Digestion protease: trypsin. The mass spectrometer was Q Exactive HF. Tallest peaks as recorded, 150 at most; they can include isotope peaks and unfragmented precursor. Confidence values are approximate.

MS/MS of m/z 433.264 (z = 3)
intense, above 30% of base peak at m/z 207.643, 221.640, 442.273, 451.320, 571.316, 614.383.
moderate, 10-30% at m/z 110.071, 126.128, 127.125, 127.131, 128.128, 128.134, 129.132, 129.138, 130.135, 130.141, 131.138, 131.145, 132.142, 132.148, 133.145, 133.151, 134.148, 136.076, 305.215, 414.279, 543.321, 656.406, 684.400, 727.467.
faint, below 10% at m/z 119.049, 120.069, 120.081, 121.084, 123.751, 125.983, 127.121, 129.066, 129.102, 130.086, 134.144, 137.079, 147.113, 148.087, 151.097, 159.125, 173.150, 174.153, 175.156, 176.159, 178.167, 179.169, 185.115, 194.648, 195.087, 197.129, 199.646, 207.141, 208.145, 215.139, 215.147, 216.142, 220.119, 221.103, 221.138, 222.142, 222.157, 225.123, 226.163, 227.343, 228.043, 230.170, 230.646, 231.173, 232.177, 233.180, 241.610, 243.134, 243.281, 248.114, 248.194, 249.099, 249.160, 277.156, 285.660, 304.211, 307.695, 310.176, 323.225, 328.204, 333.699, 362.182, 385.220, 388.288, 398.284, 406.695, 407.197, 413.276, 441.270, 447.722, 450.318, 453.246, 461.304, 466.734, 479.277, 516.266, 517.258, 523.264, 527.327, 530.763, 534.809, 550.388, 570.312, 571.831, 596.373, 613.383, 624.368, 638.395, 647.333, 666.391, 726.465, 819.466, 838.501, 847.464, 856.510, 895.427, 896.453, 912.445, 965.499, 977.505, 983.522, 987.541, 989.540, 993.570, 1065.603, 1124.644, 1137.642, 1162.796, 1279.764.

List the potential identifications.
NILTELYK[TMTpro]
Estimated confidence: 0.85
Other possibilities: none

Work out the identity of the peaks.
reporter at 126.13; reporter at 127.12; reporter at 127.13; reporter at 127.13; reporter at 128.13; reporter at 128.13; reporter at 129.13; reporter at 129.14; reporter at 130.14; reporter at 130.14; reporter at 131.14; reporter at 131.15; reporter at 132.14; reporter at 132.15; reporter at 133.15; reporter at 133.15; reporter at 134.14; reporter at 134.15; imm Y at 136.08; imm Y 13C at 137.08; int(LT-H2O) at 197.13; int(LT) at 215.14; int(LT) 13C at 216.14; int(EL-H2O) at 225.12; y1++ at 226.16; int(EL) at 243.13; int(LY-CO) at 249.16; int(LY) at 277.16; whole tag at 305.22; y2++ at 307.70; y1+ at 451.32; y5++ at 479.28; y2-H2O+ at 596.37; y2+ at 614.38; y3+ at 727.47; a7+ at 819.47; y4-H2O+ at 838.50; b7+ at 847.46; y4+ at 856.51

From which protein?
Formin 1 (Fmn1, D4A4Y9), residues 82 to 89.

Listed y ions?
y1, y2, y3, y4 and y5.

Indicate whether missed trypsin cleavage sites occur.
No missed sites.